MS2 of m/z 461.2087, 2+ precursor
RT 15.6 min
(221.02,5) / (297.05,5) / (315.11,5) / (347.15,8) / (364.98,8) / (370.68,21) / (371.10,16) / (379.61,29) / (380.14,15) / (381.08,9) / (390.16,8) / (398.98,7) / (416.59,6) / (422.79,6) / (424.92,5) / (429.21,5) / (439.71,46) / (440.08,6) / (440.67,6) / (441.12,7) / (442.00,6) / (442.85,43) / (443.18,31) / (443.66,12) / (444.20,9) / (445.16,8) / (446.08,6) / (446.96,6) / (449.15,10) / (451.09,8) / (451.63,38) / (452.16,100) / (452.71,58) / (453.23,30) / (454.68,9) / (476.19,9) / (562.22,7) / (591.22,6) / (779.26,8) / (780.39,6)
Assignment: AASCLEGDR - 0.30
Precursor neutral mass: 920.403 Da
Peak assignments: 315.11 (b4-H2O), 347.15 (y3), 390.16 (y7²⁺), 452.16 (parent-H2O²⁺), 476.19 (y4), 779.26 (y7)

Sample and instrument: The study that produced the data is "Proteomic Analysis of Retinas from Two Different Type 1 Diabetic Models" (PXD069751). Organism: Mus musculus. Recorded for this sample: material: retina. Protein digestion was performed with trypsin. Instrument: Orbitrap Eclipse; fragmentation: CID. The fragment scans are low resolution (about ±0.5 m/z).